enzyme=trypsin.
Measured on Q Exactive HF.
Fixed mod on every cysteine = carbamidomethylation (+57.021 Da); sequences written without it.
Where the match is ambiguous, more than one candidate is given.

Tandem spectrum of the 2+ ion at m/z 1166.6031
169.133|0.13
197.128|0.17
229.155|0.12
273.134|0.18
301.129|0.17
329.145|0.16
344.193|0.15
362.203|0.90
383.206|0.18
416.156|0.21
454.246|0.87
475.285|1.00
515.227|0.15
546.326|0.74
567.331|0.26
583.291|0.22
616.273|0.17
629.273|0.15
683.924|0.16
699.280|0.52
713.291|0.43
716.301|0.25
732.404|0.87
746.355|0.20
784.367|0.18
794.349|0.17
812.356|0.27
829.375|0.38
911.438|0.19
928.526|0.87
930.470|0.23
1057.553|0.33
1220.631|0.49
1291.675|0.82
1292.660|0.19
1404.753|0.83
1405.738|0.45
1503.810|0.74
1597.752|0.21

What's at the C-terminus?
The residue is lysine (K).

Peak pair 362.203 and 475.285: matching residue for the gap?
Peak-to-peak difference 113.082; matches leucine or isoleucine (L/I), residue mass 113.084.

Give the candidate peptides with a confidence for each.
  ISNWDNVVLAYEPVWAIGTGK - 0.99

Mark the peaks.
169.13 [int. PV-CO]; 197.13 [int. PV]; 273.13 [int. NW-CO]; 301.13 [int. NW]; 329.15 [int. DNV]; 344.19 [y4-H2O]; 362.20 [y4]; 383.21 [int. PVW]; 416.16 [int. NWD]; 454.25 [int. PVWA]; 475.29 [y5]; 515.23 [int. WDNV]; 546.33 [y6]; 567.33 [int. PVWAI]; 616.27 [b5]; 713.29 [b6-NH3]; 732.40 [y7]; 812.36 [b7-NH3]; 829.38 [b7]; 911.44 [b8-NH3]; 928.53 [y9]; 1057.55 [y10]; 1220.63 [y11]; 1291.68 [y12]; 1404.75 [y13]; 1503.81 [y14]